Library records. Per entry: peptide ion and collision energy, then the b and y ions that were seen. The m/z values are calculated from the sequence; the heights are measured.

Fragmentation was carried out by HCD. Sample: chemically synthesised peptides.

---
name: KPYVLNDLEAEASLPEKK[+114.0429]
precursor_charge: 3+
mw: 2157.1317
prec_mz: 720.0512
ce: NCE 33
mz: [226.155, 261.156, 308.177, 389.251, 415.724, 488.287, 518.293, 536.787, 572.306, 615.346, 636.827, 715.414, 728.430, 815.462, 830.441, 886.499, 943.525, 1015.542, 1072.567, 1086.579, 1143.604, 1272.647]
int: [4, 14, 8, 20, 3, 10, 4, 7, 5, 100, 4, 3, 12, 16, 24, 16, 16, 8, 21, 5, 15, 7]
ion: ["b2+", "y1+", "y4++", "y2+", "b7++", "b4+", "y3+", "b9++", "b10++", "y4+", "b11++", "b6+", "y5+", "y6+", "b7+", "y7+", "b8+", "y8+", "b9+", "y9+", "b10+", "b11+"]

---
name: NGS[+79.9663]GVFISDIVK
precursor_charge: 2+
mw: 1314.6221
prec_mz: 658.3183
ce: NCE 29
mz: [147.113, 172.072, 246.181, 339.070, 359.265, 396.091, 411.242, 474.292, 495.160, 561.324, 674.408, 821.477, 920.545, 977.567, 1144.565, 1201.586]
int: [12, 7, 8, 5, 6, 2, 4, 5, 5, 32, 29, 100, 7, 30, 3, 2]
ion: ["y1+", "b2+", "y2+", "b3+", "y3+", "b4+", "y7++", "y4+", "b5+", "y5+", "y6+", "y7+", "y8+", "y9+", "y10+", "y11+"]

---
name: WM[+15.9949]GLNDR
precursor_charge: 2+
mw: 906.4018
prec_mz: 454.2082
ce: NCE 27
mz: [175.119, 290.146, 334.122, 361.169, 391.143, 404.189, 517.273, 574.294, 721.330]
int: [13, 3, 14, 3, 2, 10, 11, 100, 47]
ion: ["y1+", "y2+", "b2+", "y6++", "b3+", "y3+", "y4+", "y5+", "y6+"]

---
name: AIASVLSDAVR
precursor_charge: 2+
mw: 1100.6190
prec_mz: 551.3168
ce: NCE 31
mz: [175.119, 185.128, 256.166, 274.187, 343.198, 345.224, 442.266, 460.251, 547.283, 660.367, 759.436, 828.446, 846.468, 917.505]
int: [5, 59, 19, 2, 9, 12, 6, 8, 48, 81, 33, 3, 49, 100]
ion: ["y1+", "b2+", "b3+", "y2+", "b4+", "y3+", "b5+", "y4+", "y5+", "y6+", "y7+", "b9+", "y8+", "y9+"]

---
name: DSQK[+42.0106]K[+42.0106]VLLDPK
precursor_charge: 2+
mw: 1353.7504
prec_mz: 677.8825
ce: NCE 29
mz: [147.113, 203.066, 244.166, 331.125, 359.193, 472.277, 501.230, 512.824, 576.853, 585.361, 671.336, 684.429, 770.404, 854.535, 883.488, 996.572, 1024.640]
int: [22, 2, 100, 3, 39, 14, 16, 3, 7, 25, 16, 22, 15, 24, 11, 5, 22]
ion: ["y1+", "b2+", "y2+", "b3+", "y3+", "y4+", "b4+", "y8++", "y9++", "y5+", "b5+", "y6+", "b6+", "y7+", "b7+", "b8+", "y8+"]